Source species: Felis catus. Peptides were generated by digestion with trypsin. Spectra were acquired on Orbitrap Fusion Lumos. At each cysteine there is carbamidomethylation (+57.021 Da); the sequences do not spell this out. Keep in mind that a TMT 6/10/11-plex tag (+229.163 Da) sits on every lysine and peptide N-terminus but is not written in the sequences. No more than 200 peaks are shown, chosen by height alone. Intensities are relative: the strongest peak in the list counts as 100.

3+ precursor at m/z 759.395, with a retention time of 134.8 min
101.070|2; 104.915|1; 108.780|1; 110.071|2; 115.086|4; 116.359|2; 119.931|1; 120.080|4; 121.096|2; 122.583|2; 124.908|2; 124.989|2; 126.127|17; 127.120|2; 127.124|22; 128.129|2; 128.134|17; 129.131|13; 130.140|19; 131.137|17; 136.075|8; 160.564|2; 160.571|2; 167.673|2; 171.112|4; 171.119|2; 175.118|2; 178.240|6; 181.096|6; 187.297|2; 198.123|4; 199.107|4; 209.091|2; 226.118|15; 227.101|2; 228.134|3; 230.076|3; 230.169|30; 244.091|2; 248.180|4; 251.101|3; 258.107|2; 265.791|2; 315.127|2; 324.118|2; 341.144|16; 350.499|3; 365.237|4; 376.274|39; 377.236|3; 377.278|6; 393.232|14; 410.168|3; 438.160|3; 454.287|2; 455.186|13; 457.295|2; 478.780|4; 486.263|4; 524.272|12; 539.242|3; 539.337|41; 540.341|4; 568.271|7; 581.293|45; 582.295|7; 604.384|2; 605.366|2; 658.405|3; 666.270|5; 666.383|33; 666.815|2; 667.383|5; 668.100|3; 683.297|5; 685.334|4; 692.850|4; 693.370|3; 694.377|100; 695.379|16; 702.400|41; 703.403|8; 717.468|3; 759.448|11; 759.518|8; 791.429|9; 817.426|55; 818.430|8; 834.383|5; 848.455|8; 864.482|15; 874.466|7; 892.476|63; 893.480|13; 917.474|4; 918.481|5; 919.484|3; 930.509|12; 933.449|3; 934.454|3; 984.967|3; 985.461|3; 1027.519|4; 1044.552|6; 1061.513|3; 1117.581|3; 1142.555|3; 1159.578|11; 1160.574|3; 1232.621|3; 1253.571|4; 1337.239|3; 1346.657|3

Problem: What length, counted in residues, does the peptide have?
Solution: A total of 15 residues.

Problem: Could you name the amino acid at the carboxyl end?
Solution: K = lysine.

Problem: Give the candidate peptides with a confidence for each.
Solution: YMGLPTPQDNLDYYK
ID confidence: near certain
Lower-ranked matches: nothing close

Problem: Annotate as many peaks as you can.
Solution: 694.377 b4, 892.476 b6, 817.426 y4, 581.293 b3, 702.400 y3, 539.337 y2, 376.274 y1, 666.383 a4, 230.169 cleaved tag, 127.124 reporter ion, 130.140 reporter ion, 131.137 reporter ion, 128.134 reporter ion, 126.127 reporter ion, 341.144 int(PQD), 695.379 b4 M+1, 226.118 int(PQ), 864.482 a6, 393.232 b1, 129.131 reporter ion, 455.186 int(PQDN), 893.480 b6 M+1, 930.509 y5, 524.272 b2, 1159.578 y7, 791.429 b5, 703.403 y3 M+1, 818.430 y4 M+1, 136.075 imm. Y, 874.466 b6-H2O, 568.271 int(PQDNL), 582.295 b3 M+1, 377.278 y1 M+1, 181.096 int(PT-H2O), 1044.552 y6, 683.297 int(PQDNLD), 667.383 a4 M+1, 199.107 int(PT), 1027.519 y6-NH3, 365.237 a1, 198.123 int(PQ-CO), 171.112 int(GL), 540.341 y2 M+1, 692.850 y9++, 230.076 int(DN), 1160.574 y7 M+1, 228.134 int(NL), 539.242 int(PTPQD), 1232.621 b9, 1142.555 y7-NH3, 1117.581 b8, 1346.657 b10, 244.091 int(QD), 128.129 reporter ion, 101.070 imm. Q, 127.120 reporter ion

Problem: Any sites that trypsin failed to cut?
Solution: None present.

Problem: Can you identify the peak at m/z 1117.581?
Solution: Peak m/z 1117.581 -> b8: the first 8 residues (YMGLPTPQ), charge 1+.

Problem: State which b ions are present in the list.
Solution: b1, b2, b3, b4, b5, b6, b8, b9 and b10.

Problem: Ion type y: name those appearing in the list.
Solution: y1, y2, y3, y4, y5, y6, y7 and y9.